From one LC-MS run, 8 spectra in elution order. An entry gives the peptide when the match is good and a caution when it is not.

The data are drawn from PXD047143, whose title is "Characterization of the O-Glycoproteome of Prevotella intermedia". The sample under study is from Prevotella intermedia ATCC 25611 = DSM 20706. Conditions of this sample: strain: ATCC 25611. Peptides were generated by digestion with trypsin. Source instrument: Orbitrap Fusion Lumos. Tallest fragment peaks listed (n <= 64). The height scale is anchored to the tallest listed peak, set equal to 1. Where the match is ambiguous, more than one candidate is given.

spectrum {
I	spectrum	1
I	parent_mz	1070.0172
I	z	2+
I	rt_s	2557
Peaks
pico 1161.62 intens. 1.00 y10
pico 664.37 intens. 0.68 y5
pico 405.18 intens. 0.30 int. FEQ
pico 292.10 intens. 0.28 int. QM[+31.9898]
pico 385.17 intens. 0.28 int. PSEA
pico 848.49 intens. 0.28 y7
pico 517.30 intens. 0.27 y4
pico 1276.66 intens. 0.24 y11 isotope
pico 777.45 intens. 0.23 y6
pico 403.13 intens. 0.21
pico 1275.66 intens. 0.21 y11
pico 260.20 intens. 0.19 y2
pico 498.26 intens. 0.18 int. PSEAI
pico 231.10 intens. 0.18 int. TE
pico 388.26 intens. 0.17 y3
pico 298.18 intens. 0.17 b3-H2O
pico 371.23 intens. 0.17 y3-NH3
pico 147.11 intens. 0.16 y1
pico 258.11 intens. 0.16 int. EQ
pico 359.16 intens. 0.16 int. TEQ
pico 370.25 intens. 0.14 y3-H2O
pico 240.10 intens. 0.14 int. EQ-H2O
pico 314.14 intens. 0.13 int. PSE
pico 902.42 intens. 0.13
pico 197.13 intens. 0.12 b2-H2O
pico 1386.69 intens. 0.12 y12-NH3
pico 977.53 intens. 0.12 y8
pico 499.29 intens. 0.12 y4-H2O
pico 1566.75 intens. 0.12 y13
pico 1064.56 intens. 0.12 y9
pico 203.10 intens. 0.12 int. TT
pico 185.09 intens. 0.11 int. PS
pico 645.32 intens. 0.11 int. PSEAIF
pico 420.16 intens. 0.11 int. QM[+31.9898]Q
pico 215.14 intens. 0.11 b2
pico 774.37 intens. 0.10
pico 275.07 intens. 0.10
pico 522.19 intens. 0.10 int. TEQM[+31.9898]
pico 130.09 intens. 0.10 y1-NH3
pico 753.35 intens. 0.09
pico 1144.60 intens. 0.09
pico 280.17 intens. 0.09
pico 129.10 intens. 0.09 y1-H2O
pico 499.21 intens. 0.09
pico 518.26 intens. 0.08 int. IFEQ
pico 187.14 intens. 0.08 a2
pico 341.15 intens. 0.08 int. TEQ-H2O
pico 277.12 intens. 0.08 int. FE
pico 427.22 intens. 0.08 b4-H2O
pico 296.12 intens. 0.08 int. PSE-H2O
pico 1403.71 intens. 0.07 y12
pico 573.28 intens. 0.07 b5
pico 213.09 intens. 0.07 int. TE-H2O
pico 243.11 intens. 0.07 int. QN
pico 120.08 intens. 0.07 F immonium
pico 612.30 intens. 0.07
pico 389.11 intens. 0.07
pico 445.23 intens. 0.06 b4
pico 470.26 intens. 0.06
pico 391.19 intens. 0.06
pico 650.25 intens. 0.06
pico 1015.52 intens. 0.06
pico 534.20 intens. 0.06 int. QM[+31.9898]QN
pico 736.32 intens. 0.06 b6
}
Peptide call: LTTEQM[+31.9898]QNPSEAIFEQIK - 0.90
Matched intensity: 87%
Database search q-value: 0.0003

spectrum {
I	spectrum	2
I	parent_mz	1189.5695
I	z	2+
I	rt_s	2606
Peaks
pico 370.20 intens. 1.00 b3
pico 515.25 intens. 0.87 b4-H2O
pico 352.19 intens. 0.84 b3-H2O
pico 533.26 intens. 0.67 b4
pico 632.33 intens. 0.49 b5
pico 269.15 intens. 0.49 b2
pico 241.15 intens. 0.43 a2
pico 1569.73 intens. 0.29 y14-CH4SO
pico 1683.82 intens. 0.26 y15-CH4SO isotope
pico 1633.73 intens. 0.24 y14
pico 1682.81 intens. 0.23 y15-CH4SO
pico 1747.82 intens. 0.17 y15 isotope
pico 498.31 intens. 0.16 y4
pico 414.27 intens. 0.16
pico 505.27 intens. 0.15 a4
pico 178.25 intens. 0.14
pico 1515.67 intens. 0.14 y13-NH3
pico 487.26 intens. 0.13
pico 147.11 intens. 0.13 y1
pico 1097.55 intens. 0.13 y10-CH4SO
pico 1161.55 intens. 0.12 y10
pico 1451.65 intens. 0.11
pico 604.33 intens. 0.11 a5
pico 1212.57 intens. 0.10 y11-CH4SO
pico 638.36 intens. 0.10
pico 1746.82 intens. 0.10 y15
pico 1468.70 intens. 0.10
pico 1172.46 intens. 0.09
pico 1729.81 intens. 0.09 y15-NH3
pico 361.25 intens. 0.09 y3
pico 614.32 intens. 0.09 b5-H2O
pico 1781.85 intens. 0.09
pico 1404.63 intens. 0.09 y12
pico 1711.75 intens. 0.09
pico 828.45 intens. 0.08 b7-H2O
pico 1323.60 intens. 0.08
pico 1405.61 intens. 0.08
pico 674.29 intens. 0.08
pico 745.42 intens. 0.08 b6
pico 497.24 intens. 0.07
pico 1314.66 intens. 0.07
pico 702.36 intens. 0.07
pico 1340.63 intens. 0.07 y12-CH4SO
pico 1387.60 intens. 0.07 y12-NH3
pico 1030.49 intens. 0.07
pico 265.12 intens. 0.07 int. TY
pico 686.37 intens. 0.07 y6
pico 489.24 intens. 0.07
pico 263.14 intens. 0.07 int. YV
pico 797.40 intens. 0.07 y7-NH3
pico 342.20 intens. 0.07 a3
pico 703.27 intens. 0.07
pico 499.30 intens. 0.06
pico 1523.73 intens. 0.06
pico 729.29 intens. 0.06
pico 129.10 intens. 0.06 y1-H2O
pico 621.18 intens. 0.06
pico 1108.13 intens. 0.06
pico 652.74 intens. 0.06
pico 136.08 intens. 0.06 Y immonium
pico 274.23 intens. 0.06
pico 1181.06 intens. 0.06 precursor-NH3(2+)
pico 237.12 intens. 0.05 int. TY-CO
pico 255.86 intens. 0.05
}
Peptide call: [+26.0157]-ELTYVLTQQDM[+15.9949]AEQGMHTIK - 0.70 or [+26.0157]-ELTYVLTQQDMAEQGM[+15.9949]HTIK - 0.20
Localization is not certain.
Protein match: 2,3-bisphosphoglycerate-independent phosphoglycerate mutase (gpmI, A0A2D3NC18)
Protein positions: 261-280

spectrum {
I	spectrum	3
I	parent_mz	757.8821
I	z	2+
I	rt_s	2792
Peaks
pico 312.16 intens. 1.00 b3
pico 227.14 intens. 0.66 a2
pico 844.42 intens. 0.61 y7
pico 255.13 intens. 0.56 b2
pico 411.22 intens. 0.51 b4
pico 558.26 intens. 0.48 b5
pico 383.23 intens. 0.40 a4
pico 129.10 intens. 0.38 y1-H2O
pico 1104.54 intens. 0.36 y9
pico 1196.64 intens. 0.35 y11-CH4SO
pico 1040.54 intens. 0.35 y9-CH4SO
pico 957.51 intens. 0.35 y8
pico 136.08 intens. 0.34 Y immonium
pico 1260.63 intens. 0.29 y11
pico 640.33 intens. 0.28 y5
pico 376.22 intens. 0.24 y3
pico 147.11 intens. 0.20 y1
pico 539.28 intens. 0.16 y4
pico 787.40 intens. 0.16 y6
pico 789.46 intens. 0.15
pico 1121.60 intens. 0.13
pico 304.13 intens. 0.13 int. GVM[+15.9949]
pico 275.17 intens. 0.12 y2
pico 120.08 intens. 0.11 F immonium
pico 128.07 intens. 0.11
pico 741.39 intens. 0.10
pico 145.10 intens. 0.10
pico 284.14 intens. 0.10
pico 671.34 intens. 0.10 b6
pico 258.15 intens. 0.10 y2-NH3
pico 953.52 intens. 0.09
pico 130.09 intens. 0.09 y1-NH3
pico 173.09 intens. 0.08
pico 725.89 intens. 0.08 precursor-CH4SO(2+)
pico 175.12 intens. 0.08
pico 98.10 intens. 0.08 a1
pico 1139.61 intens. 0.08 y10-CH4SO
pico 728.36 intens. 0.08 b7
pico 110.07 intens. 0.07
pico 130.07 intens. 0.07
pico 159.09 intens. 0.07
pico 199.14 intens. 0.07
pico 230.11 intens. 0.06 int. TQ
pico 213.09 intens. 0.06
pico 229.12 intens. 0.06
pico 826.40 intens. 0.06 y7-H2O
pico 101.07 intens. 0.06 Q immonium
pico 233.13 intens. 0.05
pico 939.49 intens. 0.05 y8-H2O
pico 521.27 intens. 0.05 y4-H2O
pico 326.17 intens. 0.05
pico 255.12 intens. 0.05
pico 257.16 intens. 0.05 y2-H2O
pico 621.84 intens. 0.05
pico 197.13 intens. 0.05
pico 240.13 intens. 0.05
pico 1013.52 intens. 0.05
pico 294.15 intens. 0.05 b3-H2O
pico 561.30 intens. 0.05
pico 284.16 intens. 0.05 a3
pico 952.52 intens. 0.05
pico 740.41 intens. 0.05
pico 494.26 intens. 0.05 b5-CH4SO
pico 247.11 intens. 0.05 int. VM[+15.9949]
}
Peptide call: [+26.0157]-VEGVM[+15.9949]LGFTYTQK - 0.90
Matched intensity: 83%
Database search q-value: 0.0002

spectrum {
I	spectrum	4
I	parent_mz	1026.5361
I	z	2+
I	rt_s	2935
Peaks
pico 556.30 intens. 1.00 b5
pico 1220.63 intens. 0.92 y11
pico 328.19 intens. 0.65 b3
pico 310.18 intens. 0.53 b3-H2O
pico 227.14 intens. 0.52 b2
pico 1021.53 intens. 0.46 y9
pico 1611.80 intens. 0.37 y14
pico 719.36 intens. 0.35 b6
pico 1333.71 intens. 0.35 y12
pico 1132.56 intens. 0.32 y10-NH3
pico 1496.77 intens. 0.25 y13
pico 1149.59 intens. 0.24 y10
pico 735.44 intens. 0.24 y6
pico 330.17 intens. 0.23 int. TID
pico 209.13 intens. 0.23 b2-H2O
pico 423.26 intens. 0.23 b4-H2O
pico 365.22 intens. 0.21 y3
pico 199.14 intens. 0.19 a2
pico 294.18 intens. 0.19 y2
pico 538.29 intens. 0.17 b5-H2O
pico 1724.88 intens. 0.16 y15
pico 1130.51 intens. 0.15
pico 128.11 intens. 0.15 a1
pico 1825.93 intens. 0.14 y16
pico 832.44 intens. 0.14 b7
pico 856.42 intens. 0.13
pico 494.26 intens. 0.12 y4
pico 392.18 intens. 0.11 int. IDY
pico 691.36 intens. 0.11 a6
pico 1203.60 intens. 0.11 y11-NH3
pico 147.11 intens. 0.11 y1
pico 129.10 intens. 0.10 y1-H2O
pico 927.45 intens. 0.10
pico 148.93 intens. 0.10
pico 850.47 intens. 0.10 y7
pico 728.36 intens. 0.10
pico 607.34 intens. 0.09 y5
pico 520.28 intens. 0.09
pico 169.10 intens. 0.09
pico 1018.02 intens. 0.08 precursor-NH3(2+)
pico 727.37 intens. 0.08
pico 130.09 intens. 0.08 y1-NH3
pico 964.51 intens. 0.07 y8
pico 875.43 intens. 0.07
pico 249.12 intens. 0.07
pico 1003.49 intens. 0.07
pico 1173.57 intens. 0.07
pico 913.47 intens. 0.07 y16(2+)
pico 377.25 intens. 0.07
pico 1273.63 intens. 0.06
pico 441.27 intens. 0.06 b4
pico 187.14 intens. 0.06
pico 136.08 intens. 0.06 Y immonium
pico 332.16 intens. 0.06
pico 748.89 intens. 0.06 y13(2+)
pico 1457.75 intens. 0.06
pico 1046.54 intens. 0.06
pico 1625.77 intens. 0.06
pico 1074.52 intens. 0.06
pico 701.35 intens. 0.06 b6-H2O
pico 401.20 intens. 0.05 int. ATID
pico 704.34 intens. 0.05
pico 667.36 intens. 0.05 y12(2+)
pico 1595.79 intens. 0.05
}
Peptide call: [+42.0106]-IATIDYLAQGNDKLEAFK - 0.85 or something unlisted - 0.15
Matched intensity: 85%
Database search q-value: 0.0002

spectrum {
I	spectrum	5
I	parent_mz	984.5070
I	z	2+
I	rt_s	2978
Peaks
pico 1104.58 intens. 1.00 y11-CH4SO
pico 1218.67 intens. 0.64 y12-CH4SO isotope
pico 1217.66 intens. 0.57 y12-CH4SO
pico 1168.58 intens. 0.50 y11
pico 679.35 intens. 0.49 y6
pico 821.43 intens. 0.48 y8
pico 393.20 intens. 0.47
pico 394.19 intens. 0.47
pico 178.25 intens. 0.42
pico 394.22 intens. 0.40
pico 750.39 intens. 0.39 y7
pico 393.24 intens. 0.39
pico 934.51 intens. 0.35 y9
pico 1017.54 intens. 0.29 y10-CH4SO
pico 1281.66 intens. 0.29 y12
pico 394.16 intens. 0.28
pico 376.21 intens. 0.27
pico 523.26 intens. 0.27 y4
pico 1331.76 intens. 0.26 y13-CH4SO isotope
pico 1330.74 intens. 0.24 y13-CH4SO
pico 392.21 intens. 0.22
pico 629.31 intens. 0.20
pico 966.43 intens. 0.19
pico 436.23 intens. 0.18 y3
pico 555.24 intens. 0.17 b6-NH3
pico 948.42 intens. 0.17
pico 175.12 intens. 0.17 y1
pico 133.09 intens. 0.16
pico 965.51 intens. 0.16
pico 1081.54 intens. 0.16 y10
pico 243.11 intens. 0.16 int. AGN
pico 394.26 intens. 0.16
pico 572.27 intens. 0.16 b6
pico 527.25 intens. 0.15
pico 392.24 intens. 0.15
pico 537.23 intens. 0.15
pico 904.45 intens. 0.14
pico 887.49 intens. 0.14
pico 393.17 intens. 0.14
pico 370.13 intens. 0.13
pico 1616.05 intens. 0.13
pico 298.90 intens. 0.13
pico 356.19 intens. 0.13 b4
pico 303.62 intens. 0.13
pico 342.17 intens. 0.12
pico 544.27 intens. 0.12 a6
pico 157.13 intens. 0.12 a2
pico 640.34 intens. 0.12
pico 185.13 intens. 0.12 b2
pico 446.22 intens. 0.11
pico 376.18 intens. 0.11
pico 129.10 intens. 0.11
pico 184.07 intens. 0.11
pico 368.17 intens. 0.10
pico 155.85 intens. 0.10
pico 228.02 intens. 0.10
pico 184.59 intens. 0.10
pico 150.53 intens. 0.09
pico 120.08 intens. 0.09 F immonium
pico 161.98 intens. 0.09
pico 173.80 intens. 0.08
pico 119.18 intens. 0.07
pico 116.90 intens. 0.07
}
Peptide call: LAGNSEIISM[+15.9949]LAAGVSFNR via the M+2 peak - 0.99
Matched intensity: 52%
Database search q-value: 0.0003

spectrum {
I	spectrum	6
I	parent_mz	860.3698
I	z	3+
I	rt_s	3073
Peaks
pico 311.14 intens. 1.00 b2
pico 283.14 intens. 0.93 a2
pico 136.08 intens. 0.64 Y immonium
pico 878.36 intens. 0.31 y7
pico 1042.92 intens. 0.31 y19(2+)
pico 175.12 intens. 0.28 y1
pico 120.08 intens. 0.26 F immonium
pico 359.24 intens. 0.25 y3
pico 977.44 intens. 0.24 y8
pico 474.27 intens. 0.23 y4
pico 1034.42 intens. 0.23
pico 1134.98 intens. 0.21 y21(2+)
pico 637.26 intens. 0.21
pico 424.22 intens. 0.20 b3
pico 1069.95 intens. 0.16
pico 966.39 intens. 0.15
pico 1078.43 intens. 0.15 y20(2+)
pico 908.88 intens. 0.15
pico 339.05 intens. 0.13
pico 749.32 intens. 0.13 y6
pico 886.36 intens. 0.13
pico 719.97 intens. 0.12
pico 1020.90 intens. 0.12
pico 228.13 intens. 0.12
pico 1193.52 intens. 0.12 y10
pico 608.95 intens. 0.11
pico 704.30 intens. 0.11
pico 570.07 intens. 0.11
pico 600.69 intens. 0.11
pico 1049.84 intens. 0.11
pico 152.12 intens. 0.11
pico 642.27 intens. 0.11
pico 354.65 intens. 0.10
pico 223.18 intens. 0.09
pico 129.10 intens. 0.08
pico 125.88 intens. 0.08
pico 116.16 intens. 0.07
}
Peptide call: YFIAPGDGLEGDLTDVEC[+57.0215]DDIAR plus a calcium ion in place of two protons (+37.947 Da), site not determined - 0.40 or something unlisted - 0.60

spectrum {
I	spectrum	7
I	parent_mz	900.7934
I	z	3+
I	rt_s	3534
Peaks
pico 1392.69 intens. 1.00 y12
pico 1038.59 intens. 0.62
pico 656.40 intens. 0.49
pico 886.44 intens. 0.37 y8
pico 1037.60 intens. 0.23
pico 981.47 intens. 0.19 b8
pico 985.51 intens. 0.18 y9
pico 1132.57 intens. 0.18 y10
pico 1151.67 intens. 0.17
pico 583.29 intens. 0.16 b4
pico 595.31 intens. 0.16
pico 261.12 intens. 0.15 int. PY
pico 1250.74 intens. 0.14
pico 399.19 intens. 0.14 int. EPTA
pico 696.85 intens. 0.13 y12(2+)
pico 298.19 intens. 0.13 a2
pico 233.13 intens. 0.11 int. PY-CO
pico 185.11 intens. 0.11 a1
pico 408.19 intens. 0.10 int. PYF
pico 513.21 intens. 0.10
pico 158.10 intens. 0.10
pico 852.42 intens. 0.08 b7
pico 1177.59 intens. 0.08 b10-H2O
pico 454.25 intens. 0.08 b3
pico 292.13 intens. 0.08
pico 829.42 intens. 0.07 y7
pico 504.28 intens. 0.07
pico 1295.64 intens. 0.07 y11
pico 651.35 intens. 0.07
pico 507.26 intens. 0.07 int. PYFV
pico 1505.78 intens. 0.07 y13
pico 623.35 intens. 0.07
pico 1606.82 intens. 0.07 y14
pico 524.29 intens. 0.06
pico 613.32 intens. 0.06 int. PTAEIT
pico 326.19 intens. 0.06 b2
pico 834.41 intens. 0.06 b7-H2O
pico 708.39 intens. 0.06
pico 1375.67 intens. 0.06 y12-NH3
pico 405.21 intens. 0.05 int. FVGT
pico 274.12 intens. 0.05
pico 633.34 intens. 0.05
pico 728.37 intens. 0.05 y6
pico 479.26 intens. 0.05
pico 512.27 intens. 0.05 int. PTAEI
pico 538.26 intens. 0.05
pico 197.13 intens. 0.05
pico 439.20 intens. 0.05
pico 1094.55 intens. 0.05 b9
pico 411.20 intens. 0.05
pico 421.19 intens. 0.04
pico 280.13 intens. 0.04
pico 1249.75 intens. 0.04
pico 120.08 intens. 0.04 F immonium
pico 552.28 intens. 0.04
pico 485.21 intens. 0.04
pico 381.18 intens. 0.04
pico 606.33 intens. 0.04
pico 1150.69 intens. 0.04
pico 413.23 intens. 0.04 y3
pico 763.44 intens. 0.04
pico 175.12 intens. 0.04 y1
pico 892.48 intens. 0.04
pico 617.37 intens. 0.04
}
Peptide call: [+26.0157]-WLQEPTAEITIPYFVGTSEVTHR - 0.90
Matched intensity: 56%
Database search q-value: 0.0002

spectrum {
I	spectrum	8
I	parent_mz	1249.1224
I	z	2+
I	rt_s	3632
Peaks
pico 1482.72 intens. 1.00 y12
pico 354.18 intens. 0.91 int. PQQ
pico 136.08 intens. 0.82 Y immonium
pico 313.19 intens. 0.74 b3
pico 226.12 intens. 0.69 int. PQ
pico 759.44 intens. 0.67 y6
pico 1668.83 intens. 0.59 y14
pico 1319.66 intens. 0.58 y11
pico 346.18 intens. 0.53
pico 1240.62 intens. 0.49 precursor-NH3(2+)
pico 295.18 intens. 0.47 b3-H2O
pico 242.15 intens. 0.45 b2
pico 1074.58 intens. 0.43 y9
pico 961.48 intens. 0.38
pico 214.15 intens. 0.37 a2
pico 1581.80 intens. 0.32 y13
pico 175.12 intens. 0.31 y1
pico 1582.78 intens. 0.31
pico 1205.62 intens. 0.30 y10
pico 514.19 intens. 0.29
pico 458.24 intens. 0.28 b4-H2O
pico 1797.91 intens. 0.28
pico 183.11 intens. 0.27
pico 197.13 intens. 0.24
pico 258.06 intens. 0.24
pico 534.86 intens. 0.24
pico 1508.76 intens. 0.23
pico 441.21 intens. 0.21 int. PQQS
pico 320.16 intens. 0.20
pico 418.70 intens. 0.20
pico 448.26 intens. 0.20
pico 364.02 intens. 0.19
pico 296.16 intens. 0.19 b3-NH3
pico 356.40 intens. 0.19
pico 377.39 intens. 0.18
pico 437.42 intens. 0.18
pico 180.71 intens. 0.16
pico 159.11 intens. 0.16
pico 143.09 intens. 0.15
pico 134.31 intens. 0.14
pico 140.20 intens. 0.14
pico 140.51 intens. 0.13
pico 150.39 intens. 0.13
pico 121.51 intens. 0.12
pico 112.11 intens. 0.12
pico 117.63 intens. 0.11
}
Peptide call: QIAYPQQSVYNMLSDLTNIE[+14.0157]R - 0.80 or something unlisted - 0.20